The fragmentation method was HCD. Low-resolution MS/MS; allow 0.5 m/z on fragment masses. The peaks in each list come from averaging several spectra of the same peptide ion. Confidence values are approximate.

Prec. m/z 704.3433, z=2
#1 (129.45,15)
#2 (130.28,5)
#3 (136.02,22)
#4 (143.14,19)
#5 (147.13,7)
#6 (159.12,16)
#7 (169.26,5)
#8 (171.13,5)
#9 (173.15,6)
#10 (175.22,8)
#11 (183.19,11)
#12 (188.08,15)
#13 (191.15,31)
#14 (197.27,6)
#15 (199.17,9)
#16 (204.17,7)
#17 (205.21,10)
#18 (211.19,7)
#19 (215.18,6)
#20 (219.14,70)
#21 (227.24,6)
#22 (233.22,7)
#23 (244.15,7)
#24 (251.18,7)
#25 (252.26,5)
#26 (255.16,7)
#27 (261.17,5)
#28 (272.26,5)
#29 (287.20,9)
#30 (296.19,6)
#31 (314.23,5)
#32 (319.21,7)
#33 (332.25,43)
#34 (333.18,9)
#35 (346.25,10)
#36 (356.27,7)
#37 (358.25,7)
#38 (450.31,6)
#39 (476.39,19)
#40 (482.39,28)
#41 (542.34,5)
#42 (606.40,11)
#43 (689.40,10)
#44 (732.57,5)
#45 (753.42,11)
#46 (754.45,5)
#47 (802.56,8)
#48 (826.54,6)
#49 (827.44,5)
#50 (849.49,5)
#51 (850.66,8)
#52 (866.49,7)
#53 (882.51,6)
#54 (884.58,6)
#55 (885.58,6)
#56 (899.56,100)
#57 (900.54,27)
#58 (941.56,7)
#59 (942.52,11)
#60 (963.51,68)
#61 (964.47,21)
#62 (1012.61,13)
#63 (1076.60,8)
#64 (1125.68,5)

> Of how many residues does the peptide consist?
A total of 12 residues.

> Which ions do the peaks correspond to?
175.22 is y1 +R, 346.25 is y3 +GN, 606.40 is y5 +ME, 753.42 is y6 +M[+15.9949], 866.49 is y7 +L, 963.51 is y8 +P, 482.39 is y8^2+, 1076.60 is y9 +L, 219.14 is b2 +SM, 332.25 is b3 +L, 542.34 is b5 +LP, 802.56 is b7 +LM[+15.9949], 272.26 is y2-NH3, 849.49 is y7-NH3, 314.23 is b3-H2O, 191.15 is a2, 754.45 is y6 13C, 964.47 is y8 13C

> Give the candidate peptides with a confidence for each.
SMLLPLM[+15.9949]MEGNR, 0.85; or SMLLPLMM[+15.9949]EGNR, 0.10
Localization is not certain.

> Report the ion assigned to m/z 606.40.
Ion y5 is the peak at m/z 606.40: the last 5 residues (MEGNR), charge 1+.

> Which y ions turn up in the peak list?
y1, y3, y5, y6, y7, y8 and y9.